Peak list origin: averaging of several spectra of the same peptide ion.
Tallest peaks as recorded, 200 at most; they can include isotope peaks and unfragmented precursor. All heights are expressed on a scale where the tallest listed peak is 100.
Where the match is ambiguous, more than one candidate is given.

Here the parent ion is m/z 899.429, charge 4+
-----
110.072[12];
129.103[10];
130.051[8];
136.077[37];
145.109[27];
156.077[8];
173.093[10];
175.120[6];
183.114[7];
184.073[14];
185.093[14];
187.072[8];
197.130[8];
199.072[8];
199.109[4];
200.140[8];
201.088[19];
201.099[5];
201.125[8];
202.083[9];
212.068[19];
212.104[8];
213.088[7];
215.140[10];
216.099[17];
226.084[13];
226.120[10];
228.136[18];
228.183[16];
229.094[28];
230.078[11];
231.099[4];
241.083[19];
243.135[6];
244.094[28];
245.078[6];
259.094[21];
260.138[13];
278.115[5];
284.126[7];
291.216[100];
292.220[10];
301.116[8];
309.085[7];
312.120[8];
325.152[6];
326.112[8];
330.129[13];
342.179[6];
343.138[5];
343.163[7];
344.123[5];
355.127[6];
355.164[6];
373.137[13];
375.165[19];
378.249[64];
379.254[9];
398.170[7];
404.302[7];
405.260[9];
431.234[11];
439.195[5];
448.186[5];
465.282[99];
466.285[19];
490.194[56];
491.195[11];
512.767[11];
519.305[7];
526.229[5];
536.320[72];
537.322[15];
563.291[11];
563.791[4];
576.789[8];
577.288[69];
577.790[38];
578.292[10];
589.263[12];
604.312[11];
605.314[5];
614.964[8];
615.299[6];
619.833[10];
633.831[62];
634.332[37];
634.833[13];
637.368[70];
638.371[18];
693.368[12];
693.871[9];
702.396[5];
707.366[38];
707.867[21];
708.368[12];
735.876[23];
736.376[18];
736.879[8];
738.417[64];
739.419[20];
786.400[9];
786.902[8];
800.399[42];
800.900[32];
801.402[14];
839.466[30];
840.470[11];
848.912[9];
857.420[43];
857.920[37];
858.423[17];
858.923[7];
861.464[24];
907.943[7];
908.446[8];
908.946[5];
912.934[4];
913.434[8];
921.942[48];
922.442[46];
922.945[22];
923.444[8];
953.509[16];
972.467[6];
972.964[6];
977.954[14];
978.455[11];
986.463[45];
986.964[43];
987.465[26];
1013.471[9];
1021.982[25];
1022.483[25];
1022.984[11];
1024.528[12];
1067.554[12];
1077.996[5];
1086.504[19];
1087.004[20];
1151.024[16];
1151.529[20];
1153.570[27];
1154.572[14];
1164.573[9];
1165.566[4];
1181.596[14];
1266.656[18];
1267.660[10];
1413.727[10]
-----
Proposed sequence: [iTRAQ4plex]-DDDVK[iTRAQ4plex]YELFGENEEAEELNNNTTTASSK[iTRAQ4plex], very high
Molecular formula: C143[13C]9H236N37[15N]3O60; Calculated monoisotopic mass: 3593.6858 Da
Identified fragments: y1 (291.216); y3 (465.282); y4 (536.320); y5 (637.368); b7++ (577.288); y2 (378.249); y6 (738.417); b8++ (633.831); b3 (490.194); b13++ (921.942); b13++ isotope (922.442); b14++ (986.463); b14++ isotope (986.964); b12++ (857.420); b11++ (800.399); b7++ isotope (577.790); b9++ (707.366); b12++ isotope (857.920); b8++ isotope (634.332); immonium Y (136.077); b11++ isotope (800.900); y7 (839.466); internal NN (229.094); internal EN (244.094); cleaved tag (145.109); b7 (1153.570); b14++ 2nd isotope (987.465); b15++ (1021.982); b15++ isotope (1022.483); b5 (861.464); b10++ (735.876); b13++ 2nd isotope (922.945); internal EE (259.094); b9++ isotope (707.867); b16++ isotope (1087.004); b17++ isotope (1151.529); y6 isotope (739.419); internal EE-H2O (241.083); y3 isotope (466.285); b2 (375.165); internal EA (201.088); b16++ (1086.504); b8 (1266.656); b10++ isotope (736.376); y5 isotope (638.371); internal LN (228.136); b12++ 2nd isotope (858.423); internal NT (216.099); y8 (953.509); b17++ (1151.024); y4 isotope (537.322); b7 isotope (1154.572); b14-NH3++ (977.954); b11++ 2nd isotope (801.402); y10 (1181.596); internal DDV (330.129); b8++ 2nd isotope (634.833); b1 (260.138); internal EN-H2O (226.084); internal ENE (373.137); b9++ 2nd isotope (708.368); b4 (589.263); b6 (1024.528); y9 (1067.554); b3 isotope (491.195); b5++ (431.234); b14-NH3++ isotope (978.455); b6++ (512.767); y7 isotope (840.470); b15++ 2nd isotope (1022.984); b9 (1413.727); y1 isotope (292.220); b7++ 2nd isotope (578.292); b8 isotope (1267.660); internal TA (173.093); internal EL-CO (215.140); y2 isotope (379.254); b15-NH3++ (1013.471); y10-NH3 (1164.573); b12-NH3++ (848.912); internal GEN (301.116); b10++ 2nd isotope (736.879); internal LN-CO (200.140); b13++ 3rd isotope (923.444); internal GE (187.072); b13-NH3++ (913.434); b12++ 3rd isotope (858.923); internal LNN (342.179); internal ENE-H2O (355.127); internal EL (243.135); internal NNN (343.138); internal FGEN (448.186); b16-NH3++ (1077.996); internal NN-CO (201.099); internal EE-CO (231.099); b13-H2O++ (912.934); y10-NH3 isotope (1165.566)

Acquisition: The material is from Plasmodium falciparum. Spectra were acquired by HCD fragmentation.